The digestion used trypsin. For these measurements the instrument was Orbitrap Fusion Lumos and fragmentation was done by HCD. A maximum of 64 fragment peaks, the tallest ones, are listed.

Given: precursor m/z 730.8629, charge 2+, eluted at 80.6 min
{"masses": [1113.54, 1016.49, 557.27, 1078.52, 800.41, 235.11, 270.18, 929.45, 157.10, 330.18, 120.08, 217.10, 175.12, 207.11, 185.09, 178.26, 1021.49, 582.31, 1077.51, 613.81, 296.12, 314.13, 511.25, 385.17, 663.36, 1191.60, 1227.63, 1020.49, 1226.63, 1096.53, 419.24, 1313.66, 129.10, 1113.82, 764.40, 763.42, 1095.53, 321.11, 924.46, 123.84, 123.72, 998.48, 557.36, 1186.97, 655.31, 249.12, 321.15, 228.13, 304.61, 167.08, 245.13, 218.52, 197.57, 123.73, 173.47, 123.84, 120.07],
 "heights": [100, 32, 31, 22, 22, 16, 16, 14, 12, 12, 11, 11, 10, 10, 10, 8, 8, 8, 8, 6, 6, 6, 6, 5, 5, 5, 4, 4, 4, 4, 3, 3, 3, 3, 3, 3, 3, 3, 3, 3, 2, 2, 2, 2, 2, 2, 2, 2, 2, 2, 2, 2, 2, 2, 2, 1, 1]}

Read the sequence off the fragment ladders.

Taking the precursor at m/z 730.8629 with its charge of 2+, we get a neutral mass of 1459.711 Da.

y ladder, read from the C-terminal end, beginning with water plus a proton (19.018):
y1 175.12: +156.10 = R
y3 419.24: +244.12 = possibly F + P, or L/I + M
y4 582.31: +163.07 = Y
y6 800.41: +218.10 = possibly A + F
y7 929.45: +129.04 = E
y8 1016.49: +87.04 = S
y9 1113.54: +97.05 = P
y10 1226.63: +113.09 = L/I
y11 1313.66: +87.03 = S
Last y ion to MH+: 147.06 = F

Combined: FSLPSE<gap 218.10>Y<gap 244.12>R. These steps give only the mass of each gap. L stands for leucine or isoleucine, which have the same mass.

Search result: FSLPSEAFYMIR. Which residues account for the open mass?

AF weighs 218.106, for the gap of 218.10.
MI weighs 244.125, for the gap of 244.12.
The peptide's calculated mass is 1459.717 Da.

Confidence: 99%
Fragment annotation:
120.08  immonium F
157.10  internal PS-28
167.08  internal PS-18
175.12  y1
185.09  internal PS
207.11  a2
217.10  b2-18
235.11  b2
296.12  internal PSE-18
314.13  internal PSE
330.18  b3-18
385.17  internal PSEA
419.24  y3
557.27  y9^2+
582.31  y4
613.81  y10^2+
800.41  y6
929.45  y7
998.48  y8-18
1016.49  y8
1095.53  y9-18
1096.53  y9-18 isotope
1113.54  y9
1226.63  y10
1227.63  y10 isotope
1313.66  y11